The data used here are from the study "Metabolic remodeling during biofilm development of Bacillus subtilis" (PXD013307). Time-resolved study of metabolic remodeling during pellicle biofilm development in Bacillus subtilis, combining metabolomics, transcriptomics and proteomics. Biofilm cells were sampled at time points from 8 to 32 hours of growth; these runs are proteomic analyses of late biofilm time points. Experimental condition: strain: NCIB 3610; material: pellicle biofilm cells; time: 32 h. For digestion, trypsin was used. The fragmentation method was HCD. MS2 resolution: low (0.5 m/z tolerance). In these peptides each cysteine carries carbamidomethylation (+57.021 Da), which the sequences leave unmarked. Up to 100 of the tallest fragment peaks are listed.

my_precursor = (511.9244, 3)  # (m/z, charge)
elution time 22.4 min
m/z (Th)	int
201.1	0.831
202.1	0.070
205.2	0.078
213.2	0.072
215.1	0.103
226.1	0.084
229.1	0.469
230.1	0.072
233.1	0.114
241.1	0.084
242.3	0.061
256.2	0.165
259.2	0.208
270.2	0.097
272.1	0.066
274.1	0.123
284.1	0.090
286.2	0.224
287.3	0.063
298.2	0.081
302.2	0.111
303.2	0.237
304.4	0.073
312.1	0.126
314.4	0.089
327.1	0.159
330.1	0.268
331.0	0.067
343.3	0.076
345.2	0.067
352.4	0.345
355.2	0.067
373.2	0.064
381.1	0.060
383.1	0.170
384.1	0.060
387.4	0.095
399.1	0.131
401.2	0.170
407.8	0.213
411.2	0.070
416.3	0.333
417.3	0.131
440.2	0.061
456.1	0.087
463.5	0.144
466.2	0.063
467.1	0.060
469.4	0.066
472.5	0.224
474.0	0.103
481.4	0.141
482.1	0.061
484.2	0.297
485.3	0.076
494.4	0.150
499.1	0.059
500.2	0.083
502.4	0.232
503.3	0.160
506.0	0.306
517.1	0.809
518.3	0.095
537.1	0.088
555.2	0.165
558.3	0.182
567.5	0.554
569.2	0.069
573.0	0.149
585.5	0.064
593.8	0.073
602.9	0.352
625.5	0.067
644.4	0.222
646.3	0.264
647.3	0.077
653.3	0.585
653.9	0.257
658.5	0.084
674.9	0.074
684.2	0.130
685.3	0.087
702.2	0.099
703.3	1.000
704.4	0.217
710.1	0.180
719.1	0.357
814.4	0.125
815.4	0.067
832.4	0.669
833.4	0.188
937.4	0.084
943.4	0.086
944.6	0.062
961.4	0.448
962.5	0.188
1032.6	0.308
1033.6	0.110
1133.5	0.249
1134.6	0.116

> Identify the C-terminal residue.
Arginine, R.

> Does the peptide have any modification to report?
Modifications to report: none.

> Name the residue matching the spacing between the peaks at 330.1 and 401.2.
Observed difference: 71.1. Matching residue: alanine (A). Residue mass: 71.0.

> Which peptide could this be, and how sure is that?
PMTATAEEGETLKR (confidence 99%)

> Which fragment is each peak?
703.3 is y6; 201.1 is a2; 517.1 is y4 or y9(2+); 832.4 is y7; 653.3 is y12(2+); 567.5 is y10(2+); 229.1 is b2; 961.4 is y8; 719.1 is y13(2+); 602.9 is y11(2+); 416.3 is y3 or b8(2+); 1032.6 is y9; 506.0 is p-H2O(3+); 484.2 is b5-H2O; 330.1 is b3; 646.3 is y5; 1133.5 is y10; 303.2 is y2; 286.2 is y2-NH3; 704.4 is y6+i; 259.2 is y4(2+); 833.4 is y7+i; 962.5 is y8+i; 383.1 is b4-H2O; 401.2 is b4; 555.2 is b6-H2O; 481.4 is y8(2+); 312.1 is b3-H2O; 1134.6 is y10+i; 302.2 is a3; 1033.6 is y9+i; 702.2 is b7; 647.3 is y5+i; 485.3 is b5-H2O+i; 384.1 is b4-H2O+i

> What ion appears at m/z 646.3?
That's y5 at m/z 646.3, in other words the last 5 residues (ETLKR), charge 1+.